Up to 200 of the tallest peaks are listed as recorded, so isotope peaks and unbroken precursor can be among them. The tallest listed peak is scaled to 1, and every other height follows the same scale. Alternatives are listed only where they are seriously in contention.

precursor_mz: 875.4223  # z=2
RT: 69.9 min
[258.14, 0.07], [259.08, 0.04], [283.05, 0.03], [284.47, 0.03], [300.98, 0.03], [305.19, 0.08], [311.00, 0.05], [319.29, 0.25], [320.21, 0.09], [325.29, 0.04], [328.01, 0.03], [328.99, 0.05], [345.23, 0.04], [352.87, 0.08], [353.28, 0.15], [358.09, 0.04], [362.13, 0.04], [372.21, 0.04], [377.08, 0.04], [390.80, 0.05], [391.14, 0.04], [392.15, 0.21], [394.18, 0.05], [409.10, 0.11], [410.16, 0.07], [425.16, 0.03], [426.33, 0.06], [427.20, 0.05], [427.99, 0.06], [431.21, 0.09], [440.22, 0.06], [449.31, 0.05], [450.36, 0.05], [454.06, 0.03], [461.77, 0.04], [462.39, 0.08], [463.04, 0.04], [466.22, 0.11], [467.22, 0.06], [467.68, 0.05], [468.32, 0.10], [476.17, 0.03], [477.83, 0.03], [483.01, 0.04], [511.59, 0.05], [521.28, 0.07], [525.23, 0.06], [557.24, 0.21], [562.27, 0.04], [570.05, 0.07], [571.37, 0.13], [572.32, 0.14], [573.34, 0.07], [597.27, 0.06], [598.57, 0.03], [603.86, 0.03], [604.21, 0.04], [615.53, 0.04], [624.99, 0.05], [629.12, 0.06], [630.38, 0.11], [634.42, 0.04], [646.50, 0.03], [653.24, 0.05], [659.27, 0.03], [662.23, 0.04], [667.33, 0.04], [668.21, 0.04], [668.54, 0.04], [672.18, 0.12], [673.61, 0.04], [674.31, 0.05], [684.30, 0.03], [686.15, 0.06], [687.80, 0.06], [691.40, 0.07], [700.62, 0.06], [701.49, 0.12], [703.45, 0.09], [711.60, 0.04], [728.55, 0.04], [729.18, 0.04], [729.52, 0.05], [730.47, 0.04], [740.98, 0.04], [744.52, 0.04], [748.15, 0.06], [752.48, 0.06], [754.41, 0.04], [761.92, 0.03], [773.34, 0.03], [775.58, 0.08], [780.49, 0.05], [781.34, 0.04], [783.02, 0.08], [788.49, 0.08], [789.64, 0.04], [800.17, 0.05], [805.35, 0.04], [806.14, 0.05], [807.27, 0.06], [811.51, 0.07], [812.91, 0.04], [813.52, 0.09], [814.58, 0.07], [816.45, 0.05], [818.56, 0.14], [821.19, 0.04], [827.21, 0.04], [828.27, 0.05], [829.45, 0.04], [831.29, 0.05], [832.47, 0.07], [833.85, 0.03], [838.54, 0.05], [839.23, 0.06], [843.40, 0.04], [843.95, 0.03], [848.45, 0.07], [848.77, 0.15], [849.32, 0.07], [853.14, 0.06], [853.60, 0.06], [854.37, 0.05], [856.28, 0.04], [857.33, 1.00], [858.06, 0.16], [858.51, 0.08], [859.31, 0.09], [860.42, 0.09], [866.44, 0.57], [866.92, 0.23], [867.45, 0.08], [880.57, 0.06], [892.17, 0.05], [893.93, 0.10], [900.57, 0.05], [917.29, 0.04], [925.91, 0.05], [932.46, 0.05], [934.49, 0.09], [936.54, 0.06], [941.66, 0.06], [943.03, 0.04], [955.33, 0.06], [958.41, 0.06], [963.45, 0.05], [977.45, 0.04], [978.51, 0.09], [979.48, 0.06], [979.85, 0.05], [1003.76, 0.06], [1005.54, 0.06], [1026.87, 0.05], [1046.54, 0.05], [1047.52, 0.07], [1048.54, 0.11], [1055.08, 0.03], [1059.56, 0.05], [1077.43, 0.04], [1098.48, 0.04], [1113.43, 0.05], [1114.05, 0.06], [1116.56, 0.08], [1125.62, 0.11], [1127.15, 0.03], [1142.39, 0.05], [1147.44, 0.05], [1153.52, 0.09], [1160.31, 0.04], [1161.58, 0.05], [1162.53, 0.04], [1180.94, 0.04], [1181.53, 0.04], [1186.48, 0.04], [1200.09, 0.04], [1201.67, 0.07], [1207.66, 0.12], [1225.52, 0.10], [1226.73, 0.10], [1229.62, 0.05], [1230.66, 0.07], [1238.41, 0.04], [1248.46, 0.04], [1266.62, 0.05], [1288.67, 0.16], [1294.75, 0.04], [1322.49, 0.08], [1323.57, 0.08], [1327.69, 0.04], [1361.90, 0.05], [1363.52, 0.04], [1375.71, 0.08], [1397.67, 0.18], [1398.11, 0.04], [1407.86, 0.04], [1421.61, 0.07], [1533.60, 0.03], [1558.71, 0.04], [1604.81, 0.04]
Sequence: NTIVDC[Carbamidomethyl]LKDNDSSIR
P(correct): 0.99
Modified residues: carbamidomethylation on C6
Calculated mass: 1748.8363 Da
Matched intensity: 13%
Backbone bonds with an ion: 8 of 14
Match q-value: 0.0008
Source protein: AP-1 complex subunit gamma (AB1Y20_000295, A0AB34K4Y2)
Position in protein: 346-360
Order taken from the database: T2-V4, K8-D9, N10-D11, S13-R15
Fragment annotation:
y_4 462.39
y_6 691.40
y_8 934.49
y_9 1047.52
y_10 1207.66
y_11 1322.49
y_14^2 818.56
b_6 703.45
b_7 816.45
b_9 1059.56
b_11 1288.67
b_12 1375.71
b_5-H2O 525.23
b_14-NH3 1558.71
p-H2O^2 866.44
y_11 iso1 1323.57

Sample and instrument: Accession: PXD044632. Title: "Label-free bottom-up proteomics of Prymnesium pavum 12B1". Species: Prymnesium parvum. Experimental condition: strain: 12B1; material: lyophilized cell pellet; extract: tryptic peptides (urea/SDS lysate). The protease here was trypsin. Setup: Orbitrap Fusion, CID. Expect fragment mass errors of up to 0.5 m/z.